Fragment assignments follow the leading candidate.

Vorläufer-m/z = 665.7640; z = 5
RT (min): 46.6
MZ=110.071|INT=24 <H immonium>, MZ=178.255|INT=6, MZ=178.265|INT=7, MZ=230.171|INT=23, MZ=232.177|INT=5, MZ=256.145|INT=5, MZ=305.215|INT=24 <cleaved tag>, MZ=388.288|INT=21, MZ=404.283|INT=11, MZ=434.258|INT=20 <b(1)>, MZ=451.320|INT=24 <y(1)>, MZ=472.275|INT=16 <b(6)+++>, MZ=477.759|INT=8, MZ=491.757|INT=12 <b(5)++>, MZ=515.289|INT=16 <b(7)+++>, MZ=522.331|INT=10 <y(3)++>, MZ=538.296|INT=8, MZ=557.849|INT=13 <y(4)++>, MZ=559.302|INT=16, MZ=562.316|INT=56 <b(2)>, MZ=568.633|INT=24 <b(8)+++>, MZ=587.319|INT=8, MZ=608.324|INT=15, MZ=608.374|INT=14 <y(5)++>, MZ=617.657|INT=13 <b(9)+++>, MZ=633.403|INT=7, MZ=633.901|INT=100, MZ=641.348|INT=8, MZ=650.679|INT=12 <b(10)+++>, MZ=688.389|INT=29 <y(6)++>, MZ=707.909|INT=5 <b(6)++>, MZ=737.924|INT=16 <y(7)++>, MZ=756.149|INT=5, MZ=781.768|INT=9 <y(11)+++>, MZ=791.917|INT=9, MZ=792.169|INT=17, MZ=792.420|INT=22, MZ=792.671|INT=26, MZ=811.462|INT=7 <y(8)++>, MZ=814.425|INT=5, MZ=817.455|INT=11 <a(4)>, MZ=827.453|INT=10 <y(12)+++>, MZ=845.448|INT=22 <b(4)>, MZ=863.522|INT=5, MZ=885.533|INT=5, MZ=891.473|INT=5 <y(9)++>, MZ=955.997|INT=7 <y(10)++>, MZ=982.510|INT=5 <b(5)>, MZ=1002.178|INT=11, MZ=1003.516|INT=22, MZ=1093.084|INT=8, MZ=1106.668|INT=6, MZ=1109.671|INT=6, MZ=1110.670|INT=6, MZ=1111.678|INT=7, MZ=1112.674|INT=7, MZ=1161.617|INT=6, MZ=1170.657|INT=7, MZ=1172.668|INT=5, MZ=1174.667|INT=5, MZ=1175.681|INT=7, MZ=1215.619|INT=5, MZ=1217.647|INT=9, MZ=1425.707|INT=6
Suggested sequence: [+304.2071]-EQPWHK[+304.2071]EC[+57.0215]FVC[+57.0215]TAC[+57.0215]K[+304.2071]K[+304.2071]
Match confidence: very strong, 99%
Molecular formula: C123[13C]28H238N30[15N]8O38S3; Calculated mass: 3323.7724 Da; Explained intensity: 46%; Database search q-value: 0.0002; Organism: Mus musculus; Observed mass: 3323.784 Da

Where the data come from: The specimen is from Mus musculus. Sample details: material: heart. Digest: trypsin. Acquisition details: instrument Orbitrap Fusion Lumos, fragmentation HCD.